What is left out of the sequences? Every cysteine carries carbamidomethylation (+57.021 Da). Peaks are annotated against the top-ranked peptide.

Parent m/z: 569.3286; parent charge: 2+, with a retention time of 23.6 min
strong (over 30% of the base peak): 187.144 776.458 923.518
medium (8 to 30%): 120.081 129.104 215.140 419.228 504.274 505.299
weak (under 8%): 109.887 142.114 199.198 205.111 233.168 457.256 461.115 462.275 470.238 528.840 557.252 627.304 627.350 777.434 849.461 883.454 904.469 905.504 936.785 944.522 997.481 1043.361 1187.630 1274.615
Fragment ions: 505.299 y5; 776.458 y8; 923.518 y9; 215.140 b2; 419.228 b4; 905.504 y9-H2O; 187.144 a2; 120.081 immonium F
Interpretation: TIFGTLSVTAK, probable, 90%
Mods: none | Calculated monoisotopic mass: 1136.6441 Da | Precursor error: -1.3 ppm | Share of listed intensity explained: 67%

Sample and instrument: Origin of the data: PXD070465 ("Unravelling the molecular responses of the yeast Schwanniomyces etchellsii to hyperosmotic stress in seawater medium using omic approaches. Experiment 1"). Proteins were digested with trypsin. The data come from TripleTOF 6600+.